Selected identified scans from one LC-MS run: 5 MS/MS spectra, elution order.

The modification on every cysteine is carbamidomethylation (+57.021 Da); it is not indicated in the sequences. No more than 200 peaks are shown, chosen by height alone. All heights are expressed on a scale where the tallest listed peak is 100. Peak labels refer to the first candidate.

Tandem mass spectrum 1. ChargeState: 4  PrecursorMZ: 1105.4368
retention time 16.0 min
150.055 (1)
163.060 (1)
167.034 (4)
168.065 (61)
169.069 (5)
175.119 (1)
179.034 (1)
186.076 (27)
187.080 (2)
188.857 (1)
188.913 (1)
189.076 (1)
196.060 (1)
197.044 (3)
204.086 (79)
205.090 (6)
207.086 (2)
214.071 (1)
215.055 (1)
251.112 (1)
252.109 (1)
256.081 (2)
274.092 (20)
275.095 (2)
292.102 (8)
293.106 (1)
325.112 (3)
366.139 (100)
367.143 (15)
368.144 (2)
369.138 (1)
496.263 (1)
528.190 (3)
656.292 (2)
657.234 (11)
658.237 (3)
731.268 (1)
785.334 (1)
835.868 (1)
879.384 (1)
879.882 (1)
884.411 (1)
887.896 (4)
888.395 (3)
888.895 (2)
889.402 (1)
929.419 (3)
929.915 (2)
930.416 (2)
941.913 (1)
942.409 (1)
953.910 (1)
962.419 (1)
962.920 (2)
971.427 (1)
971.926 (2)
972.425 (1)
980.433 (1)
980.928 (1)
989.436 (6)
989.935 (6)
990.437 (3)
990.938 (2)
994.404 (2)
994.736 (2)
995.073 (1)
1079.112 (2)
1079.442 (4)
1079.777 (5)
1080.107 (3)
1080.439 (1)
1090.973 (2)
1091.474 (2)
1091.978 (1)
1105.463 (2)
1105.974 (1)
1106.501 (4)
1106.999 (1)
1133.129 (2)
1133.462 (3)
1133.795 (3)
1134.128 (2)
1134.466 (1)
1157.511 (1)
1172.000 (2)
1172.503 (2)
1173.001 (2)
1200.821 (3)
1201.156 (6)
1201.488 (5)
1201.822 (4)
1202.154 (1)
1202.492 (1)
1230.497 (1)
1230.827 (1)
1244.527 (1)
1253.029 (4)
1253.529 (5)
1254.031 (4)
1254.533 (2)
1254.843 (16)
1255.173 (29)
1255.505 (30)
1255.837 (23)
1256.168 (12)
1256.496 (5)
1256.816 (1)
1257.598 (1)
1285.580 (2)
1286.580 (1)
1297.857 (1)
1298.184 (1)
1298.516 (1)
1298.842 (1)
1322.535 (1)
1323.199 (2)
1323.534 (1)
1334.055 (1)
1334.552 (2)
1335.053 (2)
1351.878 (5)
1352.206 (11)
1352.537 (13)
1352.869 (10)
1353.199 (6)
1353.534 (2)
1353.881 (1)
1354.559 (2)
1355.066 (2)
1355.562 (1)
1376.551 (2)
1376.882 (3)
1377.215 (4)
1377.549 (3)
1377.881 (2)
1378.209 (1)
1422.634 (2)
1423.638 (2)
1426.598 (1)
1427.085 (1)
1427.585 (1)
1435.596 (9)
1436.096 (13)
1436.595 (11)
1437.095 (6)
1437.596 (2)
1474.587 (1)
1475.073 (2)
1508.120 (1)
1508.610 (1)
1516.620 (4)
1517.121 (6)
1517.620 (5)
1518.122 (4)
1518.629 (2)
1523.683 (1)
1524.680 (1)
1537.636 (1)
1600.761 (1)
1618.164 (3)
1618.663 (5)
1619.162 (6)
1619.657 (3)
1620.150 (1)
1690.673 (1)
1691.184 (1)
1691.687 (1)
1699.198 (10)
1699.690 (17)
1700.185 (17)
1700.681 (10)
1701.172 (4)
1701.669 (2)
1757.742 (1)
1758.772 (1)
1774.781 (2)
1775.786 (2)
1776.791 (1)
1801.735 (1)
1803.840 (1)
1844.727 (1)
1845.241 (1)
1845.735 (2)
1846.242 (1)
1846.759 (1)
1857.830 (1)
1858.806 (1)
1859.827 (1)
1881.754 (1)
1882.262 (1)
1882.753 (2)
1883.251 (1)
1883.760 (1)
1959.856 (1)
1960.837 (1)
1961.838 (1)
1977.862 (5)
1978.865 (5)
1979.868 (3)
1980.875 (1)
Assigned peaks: 366.139 HexHexNAc, 204.086 HexNAc, 168.065 HexNAc-2H2O, 186.076 HexNAc-H2O, 274.092 NeuAc-H2O, 367.143 HexHexNAc isotope, 657.234 HexHexNAcNeuAc, 292.102 NeuAc, 205.090 HexNAc isotope, 989.436 Y1^2, 989.935 Y1^2 isotope, 1977.862 Y1, 169.069 HexNAc-2H2O isotope, 1978.865 Y1 isotope, 1253.529 Y4^2 isotope, 887.896 Y0^2, 1253.029 Y4^2, 1254.031 Y4^2 2nd isotope, 888.395 Y0^2 isotope, 990.437 Y1^2 2nd isotope, 1979.868 Y1 2nd isotope, 658.237 HexHexNAcNeuAc isotope, 528.190 Hex2HexNAc, 888.895 Y0^2 2nd isotope, 368.144 HexHexNAc 2nd isotope, 1172.000 Y3^2, 1285.580 y(11), 1774.781 Y0, 275.095 NeuAc-H2O isotope, 1172.503 Y3^2 isotope, 187.080 HexNAc-H2O isotope, 656.292 y(5), 1091.474 Y2^2 isotope, 1254.533 Y4^2 3rd isotope, 1173.001 Y3^2 2nd isotope, 990.938 Y1^2 3rd isotope, 1090.973 Y2^2, 1422.634 y(12), 1335.053 Y5^2 2nd isotope, 1334.552 Y5^2 isotope, 1775.786 Y0 isotope, 1423.638 y(12) isotope, 1286.580 y(11) isotope, 1334.055 Y5^2, 1091.978 Y2^2 2nd isotope, 175.119 y(1), 1523.683 y(13), 785.334 y(6), 1157.511 y(9), 1980.875 Y1 3rd isotope, 1524.680 y(13) isotope, 252.109 b(2), 1776.791 Y0 2nd isotope, 293.106 NeuAc isotope, 889.402 Y0^2 3rd isotope
Potential peptides:
- N(HexNAc6Hex7NeuAc1)HTHGACLVECPSHR - strong
PTMs: an N-glycan of composition HexNAc6Hex7NeuAc1 on N1
Chemical formula: C172H276N34O96S2
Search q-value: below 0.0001

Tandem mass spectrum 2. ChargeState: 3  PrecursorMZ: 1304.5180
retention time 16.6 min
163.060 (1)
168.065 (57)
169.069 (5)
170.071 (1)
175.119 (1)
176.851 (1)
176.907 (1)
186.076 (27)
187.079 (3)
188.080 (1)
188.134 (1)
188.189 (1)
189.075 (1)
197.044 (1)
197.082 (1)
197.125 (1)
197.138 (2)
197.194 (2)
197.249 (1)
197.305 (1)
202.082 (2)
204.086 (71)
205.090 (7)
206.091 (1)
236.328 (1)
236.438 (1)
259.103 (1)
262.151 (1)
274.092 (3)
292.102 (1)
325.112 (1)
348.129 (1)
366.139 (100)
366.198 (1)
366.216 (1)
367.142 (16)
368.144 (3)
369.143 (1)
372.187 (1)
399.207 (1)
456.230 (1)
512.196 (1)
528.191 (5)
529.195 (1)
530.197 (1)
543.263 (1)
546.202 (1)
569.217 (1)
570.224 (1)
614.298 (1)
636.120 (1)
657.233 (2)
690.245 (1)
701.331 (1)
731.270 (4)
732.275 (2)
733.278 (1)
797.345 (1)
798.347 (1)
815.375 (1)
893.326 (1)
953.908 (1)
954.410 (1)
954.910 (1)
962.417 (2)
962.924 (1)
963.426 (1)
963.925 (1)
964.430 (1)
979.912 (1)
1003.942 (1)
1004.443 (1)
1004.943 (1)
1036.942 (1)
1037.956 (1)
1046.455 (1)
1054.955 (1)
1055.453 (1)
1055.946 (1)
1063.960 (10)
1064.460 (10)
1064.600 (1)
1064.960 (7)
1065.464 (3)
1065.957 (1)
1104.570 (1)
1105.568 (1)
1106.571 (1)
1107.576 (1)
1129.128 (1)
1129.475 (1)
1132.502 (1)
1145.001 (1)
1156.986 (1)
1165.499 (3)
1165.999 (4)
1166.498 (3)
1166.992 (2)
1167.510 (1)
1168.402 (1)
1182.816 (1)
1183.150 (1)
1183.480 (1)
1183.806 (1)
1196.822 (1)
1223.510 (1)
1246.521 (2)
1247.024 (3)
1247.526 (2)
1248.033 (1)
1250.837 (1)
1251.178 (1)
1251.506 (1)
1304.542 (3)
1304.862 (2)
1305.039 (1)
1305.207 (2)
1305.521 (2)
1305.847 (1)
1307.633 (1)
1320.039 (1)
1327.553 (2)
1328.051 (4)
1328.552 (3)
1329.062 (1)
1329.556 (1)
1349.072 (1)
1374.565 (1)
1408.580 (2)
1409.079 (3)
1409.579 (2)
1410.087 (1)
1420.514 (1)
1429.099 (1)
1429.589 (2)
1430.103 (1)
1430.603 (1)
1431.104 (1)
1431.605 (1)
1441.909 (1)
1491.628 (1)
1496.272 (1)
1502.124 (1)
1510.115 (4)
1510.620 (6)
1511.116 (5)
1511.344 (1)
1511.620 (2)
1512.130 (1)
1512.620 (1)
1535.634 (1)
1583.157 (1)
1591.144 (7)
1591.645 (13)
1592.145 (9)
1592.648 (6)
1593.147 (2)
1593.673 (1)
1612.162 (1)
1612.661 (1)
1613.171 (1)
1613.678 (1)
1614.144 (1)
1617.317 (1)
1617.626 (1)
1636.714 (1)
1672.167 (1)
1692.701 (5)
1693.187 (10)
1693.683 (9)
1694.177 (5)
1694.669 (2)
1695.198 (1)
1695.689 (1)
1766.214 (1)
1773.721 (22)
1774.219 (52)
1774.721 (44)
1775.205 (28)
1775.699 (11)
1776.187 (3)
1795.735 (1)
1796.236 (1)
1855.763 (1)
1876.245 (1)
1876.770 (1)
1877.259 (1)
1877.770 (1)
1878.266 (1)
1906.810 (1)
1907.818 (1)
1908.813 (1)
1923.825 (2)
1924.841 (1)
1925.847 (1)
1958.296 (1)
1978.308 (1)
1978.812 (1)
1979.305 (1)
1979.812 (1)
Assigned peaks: 366.139 HexHexNAc, 204.086 HexNAc, 168.065 HexNAc-2H2O, 186.076 HexNAc-H2O, 367.142 HexHexNAc isotope, 1064.460 Y1^2 isotope, 1063.960 Y1^2, 1064.960 Y1^2 2nd isotope, 205.090 HexNAc isotope, 169.069 HexNAc-2H2O isotope, 528.191 Hex2HexNAc, 1328.051 Y4^2 isotope, 1165.999 Y2^2 isotope, 1065.464 Y1^2 3rd isotope, 1328.552 Y4^2 2nd isotope, 368.144 HexHexNAc 2nd isotope, 1247.024 Y3^2 isotope, 187.079 HexNAc-H2O isotope, 1166.498 Y2^2 2nd isotope, 1409.079 Y5^2 isotope, 1165.499 Y2^2, 1246.521 Y3^2, 1247.526 Y3^2 2nd isotope, 1327.553 Y4^2, 962.417 Y0^2, 1408.580 Y5^2, 1166.992 Y2^2 3rd isotope, 202.082 b(2), 1923.825 Y0, 1409.579 Y5^2 2nd isotope, 962.924 Y0^2 isotope, 259.103 b(3), 1924.841 Y0 isotope, 262.151 y(2), 543.263 y(5), 529.195 Hex2HexNAc isotope, 206.091 HexNAc 2nd isotope, 963.426 Y0^2 2nd isotope, 1248.033 Y3^2 3rd isotope, 1329.062 Y4^2 3rd isotope, 963.925 Y0^2 3rd isotope, 1925.847 Y0 2nd isotope, 1410.087 Y5^2 3rd isotope, 369.143 HexHexNAc 3rd isotope, 530.197 Hex2HexNAc 2nd isotope, 170.071 HexNAc-2H2O 2nd isotope
Potential peptides:
- NSGLYTCQANNSASGHSR plus an N-glycan near 1988 Da; its composition is open - strong

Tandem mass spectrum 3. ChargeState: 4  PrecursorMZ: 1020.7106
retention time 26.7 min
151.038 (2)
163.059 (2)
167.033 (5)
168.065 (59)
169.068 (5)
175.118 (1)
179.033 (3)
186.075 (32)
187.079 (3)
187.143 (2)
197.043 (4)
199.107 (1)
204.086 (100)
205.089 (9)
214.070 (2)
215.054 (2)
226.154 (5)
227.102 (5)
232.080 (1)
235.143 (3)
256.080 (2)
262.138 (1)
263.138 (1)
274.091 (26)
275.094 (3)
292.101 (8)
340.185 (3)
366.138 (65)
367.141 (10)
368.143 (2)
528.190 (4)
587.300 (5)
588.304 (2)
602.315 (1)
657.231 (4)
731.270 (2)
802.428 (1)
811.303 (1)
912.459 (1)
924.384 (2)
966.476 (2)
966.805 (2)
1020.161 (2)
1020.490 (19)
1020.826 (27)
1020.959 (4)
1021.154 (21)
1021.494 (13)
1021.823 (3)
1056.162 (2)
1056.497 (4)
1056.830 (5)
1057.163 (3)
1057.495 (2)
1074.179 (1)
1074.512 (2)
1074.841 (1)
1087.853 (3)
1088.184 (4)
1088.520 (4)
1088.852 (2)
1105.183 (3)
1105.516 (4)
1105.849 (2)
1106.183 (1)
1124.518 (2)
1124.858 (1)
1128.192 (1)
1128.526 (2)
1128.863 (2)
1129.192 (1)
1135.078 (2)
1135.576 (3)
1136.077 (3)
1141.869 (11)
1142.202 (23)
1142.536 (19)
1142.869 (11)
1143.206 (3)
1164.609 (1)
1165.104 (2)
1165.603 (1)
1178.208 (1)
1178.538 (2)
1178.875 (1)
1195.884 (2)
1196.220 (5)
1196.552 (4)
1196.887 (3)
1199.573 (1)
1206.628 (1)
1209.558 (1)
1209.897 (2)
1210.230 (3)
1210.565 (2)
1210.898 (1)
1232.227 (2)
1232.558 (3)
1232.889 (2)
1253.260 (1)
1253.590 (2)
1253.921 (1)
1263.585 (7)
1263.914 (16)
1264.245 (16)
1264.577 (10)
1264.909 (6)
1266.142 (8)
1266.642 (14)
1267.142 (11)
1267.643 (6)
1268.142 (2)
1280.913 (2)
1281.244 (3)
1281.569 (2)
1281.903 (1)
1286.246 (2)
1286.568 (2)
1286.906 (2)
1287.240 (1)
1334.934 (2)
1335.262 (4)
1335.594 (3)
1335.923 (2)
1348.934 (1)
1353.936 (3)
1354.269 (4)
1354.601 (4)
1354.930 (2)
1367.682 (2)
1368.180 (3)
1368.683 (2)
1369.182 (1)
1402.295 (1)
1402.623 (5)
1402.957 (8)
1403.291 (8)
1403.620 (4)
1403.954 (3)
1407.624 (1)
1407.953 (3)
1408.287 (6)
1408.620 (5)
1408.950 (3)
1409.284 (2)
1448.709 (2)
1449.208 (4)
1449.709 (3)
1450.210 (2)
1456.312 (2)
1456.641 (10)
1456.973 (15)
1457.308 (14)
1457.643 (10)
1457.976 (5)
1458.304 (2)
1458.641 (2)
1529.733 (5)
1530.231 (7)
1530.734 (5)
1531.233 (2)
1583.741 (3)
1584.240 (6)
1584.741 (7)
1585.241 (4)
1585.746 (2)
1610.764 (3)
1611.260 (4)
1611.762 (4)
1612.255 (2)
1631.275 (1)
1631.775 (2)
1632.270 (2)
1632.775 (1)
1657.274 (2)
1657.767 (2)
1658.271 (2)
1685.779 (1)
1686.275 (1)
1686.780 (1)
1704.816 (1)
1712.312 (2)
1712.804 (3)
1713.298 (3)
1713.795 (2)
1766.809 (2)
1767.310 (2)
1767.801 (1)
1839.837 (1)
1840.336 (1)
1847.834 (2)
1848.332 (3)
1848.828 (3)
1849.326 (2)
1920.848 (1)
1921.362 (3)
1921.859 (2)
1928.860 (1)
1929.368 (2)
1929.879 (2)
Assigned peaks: 204.086 HexNAc, 366.138 HexHexNAc, 168.065 HexNAc-2H2O, 186.075 HexNAc-H2O, 274.091 NeuAc-H2O, 1266.642 Y1^2 isotope, 1267.142 Y1^2 2nd isotope, 367.141 HexHexNAc isotope, 205.089 HexNAc isotope, 1266.142 Y1^2, 292.101 NeuAc, 1530.231 Y4^2 isotope, 1267.643 Y1^2 3rd isotope, 587.300 y(5), 169.068 HexNAc-2H2O isotope, 226.154 int(PK), 1530.734 Y4^2 2nd isotope, 227.102 int(PE), 1529.733 Y4^2, 1611.260 Y5^2 isotope, 1449.208 Y3^2 isotope, 657.231 HexHexNAcNeuAc, 1611.762 Y5^2 2nd isotope, 528.190 Hex2HexNAc, 1449.709 Y3^2 2nd isotope, 235.143 a(2), 1368.180 Y2^2 isotope, 340.185 int(PEL), 275.094 NeuAc-H2O isotope, 187.079 HexNAc-H2O isotope, 1610.764 Y5^2, 1531.233 Y4^2 3rd isotope, 1448.709 Y3^2, 1367.682 Y2^2, 1368.683 Y2^2 2nd isotope, 1074.512 Y5^3 isotope, 1612.255 Y5^2 3rd isotope, 1450.210 Y3^2 3rd isotope, 368.143 HexHexNAc 2nd isotope, 588.304 y(5) isotope, 1165.104 Y0^2 isotope, 1165.603 Y0^2 2nd isotope, 263.138 b(2), 1369.182 Y2^2 3rd isotope, 1074.841 Y5^3 2nd isotope, 1164.609 Y0^2, 602.315 b(5), 802.428 y(7), 262.138 y(2), 1074.179 Y5^3, 199.107 int(PE-28)
Potential peptides:
- VYPELPKPSISSN(HexNAc4Hex4NeuAc1)NSKPVEDK - strong
PTMs: an N-glycan of composition HexNAc4Hex4NeuAc1 on N13
Chemical formula: C170H275N31O83
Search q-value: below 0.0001

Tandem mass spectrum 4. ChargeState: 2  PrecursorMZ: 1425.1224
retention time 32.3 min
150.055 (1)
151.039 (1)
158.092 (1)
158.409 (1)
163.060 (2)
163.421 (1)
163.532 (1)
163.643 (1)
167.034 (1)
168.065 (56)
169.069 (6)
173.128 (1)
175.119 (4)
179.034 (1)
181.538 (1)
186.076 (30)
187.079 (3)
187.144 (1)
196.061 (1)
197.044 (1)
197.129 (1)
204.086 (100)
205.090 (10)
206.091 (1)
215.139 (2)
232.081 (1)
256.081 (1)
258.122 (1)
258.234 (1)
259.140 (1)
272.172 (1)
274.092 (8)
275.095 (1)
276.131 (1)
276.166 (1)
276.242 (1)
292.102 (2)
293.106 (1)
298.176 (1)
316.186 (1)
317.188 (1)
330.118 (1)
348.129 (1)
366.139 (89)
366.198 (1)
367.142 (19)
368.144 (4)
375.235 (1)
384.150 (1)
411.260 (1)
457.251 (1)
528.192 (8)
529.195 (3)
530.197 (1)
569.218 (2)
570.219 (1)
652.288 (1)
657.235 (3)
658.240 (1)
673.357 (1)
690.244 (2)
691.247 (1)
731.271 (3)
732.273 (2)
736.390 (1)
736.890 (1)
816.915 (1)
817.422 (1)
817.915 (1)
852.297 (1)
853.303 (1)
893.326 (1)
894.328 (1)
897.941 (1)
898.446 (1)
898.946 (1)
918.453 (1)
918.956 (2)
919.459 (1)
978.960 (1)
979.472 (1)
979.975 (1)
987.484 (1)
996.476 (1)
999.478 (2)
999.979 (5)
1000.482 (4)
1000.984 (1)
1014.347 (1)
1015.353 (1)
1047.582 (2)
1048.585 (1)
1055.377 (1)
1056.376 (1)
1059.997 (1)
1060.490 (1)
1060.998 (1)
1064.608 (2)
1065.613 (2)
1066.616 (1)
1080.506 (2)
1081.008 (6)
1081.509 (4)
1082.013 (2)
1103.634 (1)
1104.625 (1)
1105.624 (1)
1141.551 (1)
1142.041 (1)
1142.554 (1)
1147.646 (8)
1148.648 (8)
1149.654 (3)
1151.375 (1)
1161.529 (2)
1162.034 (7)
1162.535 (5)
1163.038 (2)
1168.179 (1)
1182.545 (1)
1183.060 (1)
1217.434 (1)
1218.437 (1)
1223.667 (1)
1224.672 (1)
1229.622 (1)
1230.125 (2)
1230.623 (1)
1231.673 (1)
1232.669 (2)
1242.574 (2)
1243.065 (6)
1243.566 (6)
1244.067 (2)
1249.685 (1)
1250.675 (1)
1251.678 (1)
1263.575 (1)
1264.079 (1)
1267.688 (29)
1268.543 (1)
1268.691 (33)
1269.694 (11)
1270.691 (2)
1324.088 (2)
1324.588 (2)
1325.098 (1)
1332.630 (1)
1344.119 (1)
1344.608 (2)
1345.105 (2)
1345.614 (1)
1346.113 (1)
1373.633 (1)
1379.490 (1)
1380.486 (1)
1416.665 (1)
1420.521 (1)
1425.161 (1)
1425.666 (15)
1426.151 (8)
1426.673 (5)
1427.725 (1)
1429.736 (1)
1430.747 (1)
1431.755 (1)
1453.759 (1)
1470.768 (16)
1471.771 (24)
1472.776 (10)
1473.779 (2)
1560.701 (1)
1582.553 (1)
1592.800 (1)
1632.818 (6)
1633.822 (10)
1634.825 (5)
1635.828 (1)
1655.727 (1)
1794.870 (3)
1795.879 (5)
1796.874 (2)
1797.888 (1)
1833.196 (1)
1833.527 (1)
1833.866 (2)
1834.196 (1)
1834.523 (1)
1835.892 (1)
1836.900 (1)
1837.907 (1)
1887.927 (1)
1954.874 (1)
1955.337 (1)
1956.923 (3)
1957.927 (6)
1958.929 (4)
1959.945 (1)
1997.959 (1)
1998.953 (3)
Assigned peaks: 204.086 HexNAc, 366.139 HexHexNAc, 168.065 HexNAc-2H2O, 1268.691 Y1 isotope, 186.076 HexNAc-H2O, 1267.688 Y1, 1471.771 Y2 isotope, 367.142 HexHexNAc isotope, 1470.768 Y2, 1269.694 Y1 2nd isotope, 205.090 HexNAc isotope, 1633.822 Y3 isotope, 1472.776 Y2 2nd isotope, 528.192 Hex2HexNAc, 169.069 HexNAc-2H2O isotope, 1632.818 Y3, 1795.879 Y4 isotope, 1634.825 Y3 2nd isotope, 175.119 y(1), 368.144 HexHexNAc 2nd isotope, 187.079 HexNAc-H2O isotope, 529.195 Hex2HexNAc isotope, 1794.870 Y4, 1956.923 Y5, 1473.779 Y2 3rd isotope, 1065.613 Y0 isotope, 1796.874 Y4 2nd isotope, 1270.691 Y1 3rd isotope, 1064.608 Y0, 215.139 b(2), 1635.828 Y3 3rd isotope, 276.166 y(2), 187.144 a(2), 298.176 b(3)-18, 206.091 HexNAc 2nd isotope, 316.186 b(3), 1066.616 Y0 2nd isotope, 1797.888 Y4 3rd isotope, 530.197 Hex2HexNAc 2nd isotope
Potential peptides:
- TLTLFNVTR carrying about 1785 Da of N-glycan of unsettled composition - strong

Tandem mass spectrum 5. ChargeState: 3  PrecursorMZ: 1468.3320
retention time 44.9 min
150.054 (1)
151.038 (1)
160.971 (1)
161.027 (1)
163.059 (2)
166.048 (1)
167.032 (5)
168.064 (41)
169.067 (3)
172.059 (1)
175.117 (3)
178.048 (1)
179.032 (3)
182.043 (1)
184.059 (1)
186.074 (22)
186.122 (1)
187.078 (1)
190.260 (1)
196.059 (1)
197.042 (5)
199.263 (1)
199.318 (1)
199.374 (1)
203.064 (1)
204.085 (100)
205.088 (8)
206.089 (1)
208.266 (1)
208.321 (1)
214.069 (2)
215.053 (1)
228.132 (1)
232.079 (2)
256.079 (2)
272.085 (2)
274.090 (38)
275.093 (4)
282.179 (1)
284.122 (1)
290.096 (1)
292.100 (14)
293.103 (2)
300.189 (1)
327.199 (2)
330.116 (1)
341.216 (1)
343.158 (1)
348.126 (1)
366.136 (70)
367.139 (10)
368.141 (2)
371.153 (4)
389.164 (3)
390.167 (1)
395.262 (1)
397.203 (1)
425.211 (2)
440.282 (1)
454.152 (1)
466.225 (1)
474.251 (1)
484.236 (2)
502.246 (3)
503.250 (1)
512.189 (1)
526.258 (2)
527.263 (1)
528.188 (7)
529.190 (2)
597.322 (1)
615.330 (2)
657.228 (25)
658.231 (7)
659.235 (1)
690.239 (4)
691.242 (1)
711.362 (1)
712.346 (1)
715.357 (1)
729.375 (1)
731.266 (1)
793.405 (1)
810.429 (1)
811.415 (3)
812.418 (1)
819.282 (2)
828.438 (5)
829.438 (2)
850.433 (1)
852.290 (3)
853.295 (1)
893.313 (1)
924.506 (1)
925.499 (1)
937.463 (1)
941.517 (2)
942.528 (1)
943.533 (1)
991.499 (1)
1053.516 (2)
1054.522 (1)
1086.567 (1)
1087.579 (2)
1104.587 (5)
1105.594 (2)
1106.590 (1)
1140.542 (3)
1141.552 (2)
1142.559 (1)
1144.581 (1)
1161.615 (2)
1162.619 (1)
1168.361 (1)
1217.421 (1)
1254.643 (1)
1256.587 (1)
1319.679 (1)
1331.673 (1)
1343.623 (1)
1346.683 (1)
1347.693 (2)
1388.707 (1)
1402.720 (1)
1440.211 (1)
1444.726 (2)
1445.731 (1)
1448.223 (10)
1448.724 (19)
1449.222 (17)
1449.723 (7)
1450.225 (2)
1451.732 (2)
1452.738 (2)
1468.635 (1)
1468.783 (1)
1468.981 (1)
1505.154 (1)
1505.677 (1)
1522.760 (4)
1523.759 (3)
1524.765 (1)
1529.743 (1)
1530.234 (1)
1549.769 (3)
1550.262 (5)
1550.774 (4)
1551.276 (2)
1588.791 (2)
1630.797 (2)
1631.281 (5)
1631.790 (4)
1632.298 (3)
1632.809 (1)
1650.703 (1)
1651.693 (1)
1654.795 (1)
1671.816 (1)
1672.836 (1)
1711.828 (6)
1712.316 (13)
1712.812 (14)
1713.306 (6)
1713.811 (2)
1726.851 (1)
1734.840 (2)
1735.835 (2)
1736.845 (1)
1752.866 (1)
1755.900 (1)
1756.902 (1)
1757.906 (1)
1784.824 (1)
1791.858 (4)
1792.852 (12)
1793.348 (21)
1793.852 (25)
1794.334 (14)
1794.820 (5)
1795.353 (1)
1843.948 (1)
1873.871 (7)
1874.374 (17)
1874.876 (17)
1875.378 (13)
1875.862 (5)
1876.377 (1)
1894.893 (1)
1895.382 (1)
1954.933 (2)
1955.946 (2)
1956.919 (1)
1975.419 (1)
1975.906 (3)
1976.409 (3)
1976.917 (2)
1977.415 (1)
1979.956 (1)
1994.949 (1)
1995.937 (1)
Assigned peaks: 204.085 HexNAc, 366.136 HexHexNAc, 168.064 HexNAc-2H2O, 274.090 NeuAc-H2O, 657.228 HexHexNAcNeuAc, 1793.852 Y5^2 2nd isotope, 186.074 HexNAc-H2O, 1793.348 Y5^2 isotope, 1448.724 Y1^2 isotope, 1449.222 Y1^2 2nd isotope, 292.100 NeuAc, 1712.812 Y4^2 2nd isotope, 1712.316 Y4^2 isotope, 1792.852 Y5^2, 1448.223 Y1^2, 367.139 HexHexNAc isotope, 205.088 HexNAc isotope, 528.188 Hex2HexNAc, 658.231 HexHexNAcNeuAc isotope, 1449.723 Y1^2 3rd isotope, 1713.306 Y4^2 3rd isotope, 1711.828 Y4^2, 828.438 b(8), 1550.262 Y2^2 isotope, 1104.587 b(10), 275.093 NeuAc-H2O isotope, 371.153 b(4)-18, 1550.774 Y2^2 2nd isotope, 175.117 y(1), 169.067 HexNAc-2H2O isotope, 502.246 b(5), 389.164 b(4), 811.415 b(8)-17, 1549.769 Y2^2, 829.438 b(8) isotope, 941.517 b(9), 425.211 y(3), 272.085 b(3)-18, 1105.594 b(10) isotope, 1630.797 Y3^2, 1551.276 Y2^2 3rd isotope, 526.258 y(4), 1444.726 b(14), 327.199 int(LNV), 529.190 Hex2HexNAc isotope, 368.141 HexHexNAc 2nd isotope, 1588.791 y(15), 1161.615 b(11), 293.103 NeuAc isotope, 484.236 b(5)-18, 615.330 b(6), 1144.581 b(11)-17, 659.235 HexHexNAcNeuAc 2nd isotope, 1162.619 b(11) isotope, 1445.731 b(14) isotope, 1346.683 Y0^2, 924.506 b(9)-17, 712.346 b(7)-17, 290.096 b(3), 812.418 b(8)-17 isotope, 1755.900 b(17), 1756.902 b(17) isotope, 187.078 HexNAc-H2O isotope, 440.282 int(VILN), 341.216 int(ILN), 729.375 b(7), 810.429 b(8)-18, 203.064 int(DS), 282.179 int(SVI-18), 942.528 b(9) isotope, 1757.906 b(17) 2nd isotope, 1106.590 b(10) 2nd isotope, 474.251 a(5), 300.189 int(SVI), 228.132 int(LN), 943.533 b(9) 2nd isotope, 284.122 int(PDA), 527.263 y(4) isotope, 390.167 b(4) isotope, 206.089 HexNAc 2nd isotope, 503.250 b(5) isotope
Potential peptides:
- SDSVILNVLYGPDAPTISPLN(HexNAc3Hex5NeuAc1)TSYR - strong
PTMs: an N-glycan of composition HexNAc3Hex5NeuAc1 on N21
Chemical formula: C185H296N34O88
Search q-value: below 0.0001

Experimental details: Protease used: trypsin. Peptide fragmentation: HCD.